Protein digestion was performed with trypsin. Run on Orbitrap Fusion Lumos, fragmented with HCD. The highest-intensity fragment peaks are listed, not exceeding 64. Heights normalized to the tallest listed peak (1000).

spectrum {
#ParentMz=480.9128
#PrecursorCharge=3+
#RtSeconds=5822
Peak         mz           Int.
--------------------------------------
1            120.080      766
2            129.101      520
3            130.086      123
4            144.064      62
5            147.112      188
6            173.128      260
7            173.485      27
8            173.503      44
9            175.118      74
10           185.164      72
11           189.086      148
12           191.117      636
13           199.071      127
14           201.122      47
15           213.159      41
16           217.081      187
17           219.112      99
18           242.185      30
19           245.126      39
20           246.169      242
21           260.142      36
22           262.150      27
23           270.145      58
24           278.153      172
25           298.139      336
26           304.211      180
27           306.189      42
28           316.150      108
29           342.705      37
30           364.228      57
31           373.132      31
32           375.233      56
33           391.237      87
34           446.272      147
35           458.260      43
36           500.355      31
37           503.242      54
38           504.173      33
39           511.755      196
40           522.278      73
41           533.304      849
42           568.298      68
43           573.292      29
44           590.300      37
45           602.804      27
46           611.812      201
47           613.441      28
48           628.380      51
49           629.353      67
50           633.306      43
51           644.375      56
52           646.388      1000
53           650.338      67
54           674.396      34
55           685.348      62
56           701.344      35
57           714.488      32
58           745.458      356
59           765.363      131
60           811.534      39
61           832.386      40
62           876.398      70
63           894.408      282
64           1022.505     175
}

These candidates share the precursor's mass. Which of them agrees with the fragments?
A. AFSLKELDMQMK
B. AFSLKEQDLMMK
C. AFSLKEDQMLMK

C
b and y ions with a match: 10 for A, 11 for B and 13 for C.

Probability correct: 0.99
Annotated peaks:
m/z 147.112: y1 +K
m/z 278.153: y2 +M
m/z 391.237: y3 +L
m/z 522.278: y4 +M
m/z 650.338: y5 +Q
m/z 765.363: y6 +D
m/z 894.408: y7 +E
m/z 1022.505: y8 +K
m/z 511.755: y8 2+
m/z 568.298: y9 2+ +L
m/z 611.812: y10 2+ +S
m/z 685.348: y11 2+ +F
m/z 219.112: b2 +AF
m/z 129.101: y1-H2O
m/z 130.086: y1-NH3
m/z 260.142: y2-H2O
m/z 633.306: y5-NH3
m/z 876.398: y7-H2O
m/z 503.242: y8-NH3 2+
m/z 602.804: y10-H2O 2+
m/z 573.292: b10-H2O 2+
m/z 191.117: a2
m/z 458.260: internal-SLKE
m/z 504.173: internal-EDQM
m/z 120.080: imm F
Likely also present: DTVLSALSR (2+, m/z 481.27): y1 175.118, b2 217.081, y2 262.150, b3 316.150, y3 375.233, y4 446.272, y5 533.304, y6 646.388, y7 745.458